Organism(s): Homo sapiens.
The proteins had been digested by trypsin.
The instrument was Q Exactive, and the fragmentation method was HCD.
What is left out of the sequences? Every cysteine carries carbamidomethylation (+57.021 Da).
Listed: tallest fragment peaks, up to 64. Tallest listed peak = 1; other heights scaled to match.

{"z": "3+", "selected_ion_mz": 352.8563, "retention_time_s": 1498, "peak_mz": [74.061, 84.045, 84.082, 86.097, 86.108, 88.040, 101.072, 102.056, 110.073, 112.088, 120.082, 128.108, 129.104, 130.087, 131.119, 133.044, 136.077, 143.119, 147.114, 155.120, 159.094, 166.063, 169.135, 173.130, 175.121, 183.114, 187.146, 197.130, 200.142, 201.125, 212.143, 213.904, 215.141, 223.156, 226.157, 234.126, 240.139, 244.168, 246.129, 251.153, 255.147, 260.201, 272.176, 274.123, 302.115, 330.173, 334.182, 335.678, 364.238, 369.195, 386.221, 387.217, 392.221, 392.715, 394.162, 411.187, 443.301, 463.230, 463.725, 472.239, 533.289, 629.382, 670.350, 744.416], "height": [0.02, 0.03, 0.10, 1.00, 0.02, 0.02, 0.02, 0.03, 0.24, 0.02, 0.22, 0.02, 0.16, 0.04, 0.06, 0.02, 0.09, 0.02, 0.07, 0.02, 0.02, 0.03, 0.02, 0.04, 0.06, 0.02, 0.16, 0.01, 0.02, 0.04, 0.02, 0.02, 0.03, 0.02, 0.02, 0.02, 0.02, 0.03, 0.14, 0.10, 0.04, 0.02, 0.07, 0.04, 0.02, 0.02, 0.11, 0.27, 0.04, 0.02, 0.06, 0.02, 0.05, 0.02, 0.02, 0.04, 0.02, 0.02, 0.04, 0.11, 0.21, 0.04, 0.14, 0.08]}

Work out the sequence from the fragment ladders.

Converting the precursor at m/z 352.8563 (3+) to neutral mass gives 1055.547 Da.

y series (read from the C-terminus; start 19.018, water plus a proton):
y1 175.121: +156.103 = R
y2 272.176: +97.055 = P
y3 386.221: +114.045 = N
y4 533.289: +147.068 = F
y5 670.350: +137.061 = H
Gap between the last y ion and the whole peptide (MH+): 386.20 = a gap of unknown composition

The steps fix <gap 386.20>HFNPR, where a mass stands for residues that they leave open.

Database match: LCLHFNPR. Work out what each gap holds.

LC[Carbamidomethyl]L accounts for the 386.20 gap (calc. 386.199).
Its calculated mass is 1055.533 Da, and the precursor gives 1055.547.

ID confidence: 0.99
Annotation:
175.121 → y1+ +R
272.176 → y2+ +P
386.221 → y3+ +N
533.289 → y4+ +F
670.350 → y5+ +H
335.678 → y5++
392.221 → y6++ +L
472.239 → y7++ +C
274.123 → b2+ +LC
255.147 → y2-NH3+
463.725 → y7-NH3++
246.129 → a2+
223.156 → int. LH-CO
251.153 → int. LH
411.187 → int. CLH
86.097 → imm. L/I
110.073 → imm. H
112.088 → imm. R-NH3
120.082 → imm. F
133.044 → imm. C(cam)